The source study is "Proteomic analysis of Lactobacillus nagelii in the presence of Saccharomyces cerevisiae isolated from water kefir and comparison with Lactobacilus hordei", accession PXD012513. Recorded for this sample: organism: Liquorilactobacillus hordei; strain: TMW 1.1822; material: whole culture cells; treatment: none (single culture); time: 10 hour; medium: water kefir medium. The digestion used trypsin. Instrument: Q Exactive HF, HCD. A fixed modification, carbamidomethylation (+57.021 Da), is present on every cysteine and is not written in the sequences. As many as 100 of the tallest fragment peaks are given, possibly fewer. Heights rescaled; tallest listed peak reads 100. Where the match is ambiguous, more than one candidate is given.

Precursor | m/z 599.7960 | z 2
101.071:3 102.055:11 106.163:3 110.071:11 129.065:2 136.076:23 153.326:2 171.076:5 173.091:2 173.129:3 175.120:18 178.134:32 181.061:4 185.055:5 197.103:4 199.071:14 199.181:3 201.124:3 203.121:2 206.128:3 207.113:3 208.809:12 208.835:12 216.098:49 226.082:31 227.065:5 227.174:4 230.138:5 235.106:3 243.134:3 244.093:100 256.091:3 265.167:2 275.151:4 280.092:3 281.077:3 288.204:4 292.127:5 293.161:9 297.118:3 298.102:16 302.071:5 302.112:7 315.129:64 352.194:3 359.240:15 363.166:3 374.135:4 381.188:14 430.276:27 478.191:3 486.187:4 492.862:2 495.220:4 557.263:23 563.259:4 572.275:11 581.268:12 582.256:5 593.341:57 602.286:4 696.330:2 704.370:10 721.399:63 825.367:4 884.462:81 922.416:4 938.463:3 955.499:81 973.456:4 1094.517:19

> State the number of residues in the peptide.
A total of 10 residues.

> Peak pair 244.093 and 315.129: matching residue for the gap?
gap=71.036; residue=alanine (A); residue mass=71.037

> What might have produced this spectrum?
NEAYQYAALR
Conf.: confident
Other possibilities: none found

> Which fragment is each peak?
{"101.071": "immonium Q", "102.055": "immonium E", "136.076": "immonium Y", "175.120": "y1", "207.113": "AY-CO internal", "216.098": "a2", "226.082": "b2-H2O", "227.065": "b2-NH3", "235.106": "AY internal", "244.093": "b2", "288.204": "y2", "292.127": "YQ internal", "297.118": "b3-H2O", "298.102": "b3-NH3", "315.129": "b3", "359.240": "y3", "363.166": "AYQ internal", "430.276": "y4", "478.191": "b4", "593.341": "y5", "704.370": "y6-NH3", "721.399": "y6", "884.462": "y7", "955.499": "y8"}